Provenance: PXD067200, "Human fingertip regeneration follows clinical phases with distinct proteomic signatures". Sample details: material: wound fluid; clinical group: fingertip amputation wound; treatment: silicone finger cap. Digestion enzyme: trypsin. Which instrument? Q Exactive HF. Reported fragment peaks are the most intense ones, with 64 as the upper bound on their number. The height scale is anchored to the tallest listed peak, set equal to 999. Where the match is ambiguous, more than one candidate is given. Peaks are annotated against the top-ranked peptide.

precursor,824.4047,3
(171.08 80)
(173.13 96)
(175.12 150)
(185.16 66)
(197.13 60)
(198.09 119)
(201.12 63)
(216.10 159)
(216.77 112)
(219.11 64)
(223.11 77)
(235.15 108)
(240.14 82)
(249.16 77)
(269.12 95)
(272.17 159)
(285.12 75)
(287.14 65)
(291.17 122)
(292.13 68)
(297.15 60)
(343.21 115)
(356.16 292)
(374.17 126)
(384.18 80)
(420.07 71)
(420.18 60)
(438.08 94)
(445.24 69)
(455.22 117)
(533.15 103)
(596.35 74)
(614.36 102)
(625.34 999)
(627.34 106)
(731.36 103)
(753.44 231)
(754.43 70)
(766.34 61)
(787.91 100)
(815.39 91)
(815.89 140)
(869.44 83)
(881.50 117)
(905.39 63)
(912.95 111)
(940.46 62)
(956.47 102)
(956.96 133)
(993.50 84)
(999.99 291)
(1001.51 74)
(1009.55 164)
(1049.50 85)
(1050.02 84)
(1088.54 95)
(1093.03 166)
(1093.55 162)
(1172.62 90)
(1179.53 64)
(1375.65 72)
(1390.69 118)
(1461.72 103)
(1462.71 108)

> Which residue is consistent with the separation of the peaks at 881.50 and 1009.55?
The gap equals 128.05 and corresponds to glutamine (Q), which has a residue mass of 128.06.

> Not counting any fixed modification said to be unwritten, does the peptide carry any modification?
Yes, modified as follows: dioxidation on W12.

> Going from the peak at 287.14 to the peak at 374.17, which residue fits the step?
Measured gap 87.03 versus residue mass 87.03: a match to serine (S).

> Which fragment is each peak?
175.12 (y1), 198.09 (internal SQ-H2O), 216.10 (internal SQ), 269.12 (b3-H2O), 272.17 (y2), 287.14 (b3), 292.13 (internal YQ), 297.15 (internal QAP), 343.21 (y3), 356.16 (b4-H2O), 374.17 (b4), 420.18 (internal YQQ), 455.22 (b5-H2O), 625.34 (y6), 731.36 (y12^2), 753.44 (y7), 787.91 (y13^2), 869.44 (y14^2), 881.50 (y8), 912.95 (y15^2), 956.47 (y16^2), 956.96 (y16^2 M+1), 999.99 (y17^2), 1009.55 (y9), 1049.50 (y18^2), 1093.03 (y19^2), 1172.62 (y10), 1390.69 (y11), 1461.72 (y12)

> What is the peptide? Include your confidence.
ASQSVSSSYLAW(diox)YQQKPGQAPR
Confidence: strong

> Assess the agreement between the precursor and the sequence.
The error is +1.8 ppm, given a calculated m/z of 824.4032.